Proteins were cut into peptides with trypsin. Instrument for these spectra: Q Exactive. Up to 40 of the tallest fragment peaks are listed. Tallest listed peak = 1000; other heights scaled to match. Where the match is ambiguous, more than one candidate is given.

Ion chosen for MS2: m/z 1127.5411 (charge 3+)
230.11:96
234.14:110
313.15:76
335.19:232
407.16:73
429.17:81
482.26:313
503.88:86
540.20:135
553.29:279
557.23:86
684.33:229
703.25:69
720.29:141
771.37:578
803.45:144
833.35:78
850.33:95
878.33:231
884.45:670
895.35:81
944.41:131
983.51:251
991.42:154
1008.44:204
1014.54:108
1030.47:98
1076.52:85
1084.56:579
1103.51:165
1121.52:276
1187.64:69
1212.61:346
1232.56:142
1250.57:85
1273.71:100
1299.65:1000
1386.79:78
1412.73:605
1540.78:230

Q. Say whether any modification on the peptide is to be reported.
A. No modifications to list.

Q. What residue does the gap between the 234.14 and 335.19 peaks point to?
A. The two peaks differ by 101.05; this matches threonine (T), residue mass 101.05.

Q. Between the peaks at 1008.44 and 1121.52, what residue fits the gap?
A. The spacing of 113.08 matches leucine or isoleucine (L/I), whose residue mass is 113.08.

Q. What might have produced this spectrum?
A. QTTMNDGFLLQQGQDYQLSQTVLSMAFTSK
Posterior probability: 0.99

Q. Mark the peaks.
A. y12 at 1299.65, y8 at 884.45, y13 at 1412.73, y10 at 1084.56, y7 at 771.37, y11 at 1212.61, y4 at 482.26, y5 at 553.29, b10 at 1121.52, y9 at 983.51, y3 at 335.19, b8-NH3 at 878.33, y14 at 1540.78, y6 at 684.33, b9 at 1008.44, b10-H2O at 1103.51, b9-NH3 at 991.42, b11-NH3 at 1232.56, y2 at 234.14, b2 at 230.11, internal-QGQD at 429.17, b8 at 895.35, b3-H2O at 313.15